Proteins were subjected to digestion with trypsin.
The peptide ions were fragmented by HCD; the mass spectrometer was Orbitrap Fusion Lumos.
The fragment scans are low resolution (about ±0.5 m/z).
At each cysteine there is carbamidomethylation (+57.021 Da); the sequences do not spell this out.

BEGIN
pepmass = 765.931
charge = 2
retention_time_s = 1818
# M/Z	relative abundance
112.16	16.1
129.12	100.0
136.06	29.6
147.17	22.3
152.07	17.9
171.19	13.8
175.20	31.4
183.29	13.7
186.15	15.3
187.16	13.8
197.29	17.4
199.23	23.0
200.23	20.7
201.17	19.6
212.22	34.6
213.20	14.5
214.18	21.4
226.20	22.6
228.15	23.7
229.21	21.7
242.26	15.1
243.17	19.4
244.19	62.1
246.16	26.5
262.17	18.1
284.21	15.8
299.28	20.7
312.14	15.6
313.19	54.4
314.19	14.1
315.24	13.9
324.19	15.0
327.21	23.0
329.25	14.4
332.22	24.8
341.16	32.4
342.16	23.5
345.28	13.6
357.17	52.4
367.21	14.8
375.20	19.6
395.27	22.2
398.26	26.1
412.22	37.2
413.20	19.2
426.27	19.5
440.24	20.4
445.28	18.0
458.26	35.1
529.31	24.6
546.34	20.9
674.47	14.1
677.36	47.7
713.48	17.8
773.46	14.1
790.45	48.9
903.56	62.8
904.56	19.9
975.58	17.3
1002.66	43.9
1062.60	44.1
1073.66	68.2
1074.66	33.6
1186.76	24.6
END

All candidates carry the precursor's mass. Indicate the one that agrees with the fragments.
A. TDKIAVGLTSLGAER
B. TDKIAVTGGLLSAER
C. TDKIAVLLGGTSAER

TDKIAVLLGGTSAER, labeled C.

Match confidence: almost certain
Annotated peaks: {"y1": 175.20, "b3-H2O": 327.21, "b3": 345.28, "y3": 375.20, "b4-H2O": 440.24, "y4-NH3": 445.28, "b4": 458.26, "b5": 529.31, "y5-NH3": 546.34, "y7": 677.36, "a7": 713.48, "y8-NH3": 773.46, "y8": 790.45, "y9": 903.56, "y9 iso1": 904.56, "y10": 1002.66, "y11": 1073.66, "y11 iso1": 1074.66, "y12": 1186.76}